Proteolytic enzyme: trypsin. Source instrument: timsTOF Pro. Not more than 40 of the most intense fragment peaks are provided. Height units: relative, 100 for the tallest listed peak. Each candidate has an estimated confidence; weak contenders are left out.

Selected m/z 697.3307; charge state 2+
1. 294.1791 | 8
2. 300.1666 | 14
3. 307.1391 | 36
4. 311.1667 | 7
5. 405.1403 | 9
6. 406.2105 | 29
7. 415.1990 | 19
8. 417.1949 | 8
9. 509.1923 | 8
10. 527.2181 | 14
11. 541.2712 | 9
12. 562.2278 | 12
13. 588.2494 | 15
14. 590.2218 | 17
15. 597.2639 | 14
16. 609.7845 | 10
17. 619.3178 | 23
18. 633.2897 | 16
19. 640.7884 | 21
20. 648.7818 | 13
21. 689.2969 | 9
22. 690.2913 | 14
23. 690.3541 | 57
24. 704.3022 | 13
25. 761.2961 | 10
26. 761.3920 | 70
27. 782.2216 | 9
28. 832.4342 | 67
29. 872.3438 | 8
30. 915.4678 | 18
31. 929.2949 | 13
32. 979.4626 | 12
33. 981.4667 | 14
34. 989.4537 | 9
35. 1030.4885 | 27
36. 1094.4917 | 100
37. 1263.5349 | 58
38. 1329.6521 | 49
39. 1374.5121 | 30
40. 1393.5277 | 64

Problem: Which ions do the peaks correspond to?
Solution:
  300.1666 b2
  307.1391 y2
  405.1403 int DM(+15.99)AA
  406.2105 y3
  415.1990 b3
  562.2278 b4
  619.3178 y5
  640.7884 y11^2
  690.3541 y6
  704.3022 b6
  761.3920 y7
  832.4342 y8
  872.3438 b8-NH3
  915.4678 y9-CH4SO
  979.4626 y9
  1030.4885 y10-CH4SO
  1094.4917 y10
  1263.5349 y11-NH3

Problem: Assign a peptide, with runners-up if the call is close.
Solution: IWDM(+15.99)AAANVVC(+57.02)K
Match confidence: 99%
Close rivals: nothing close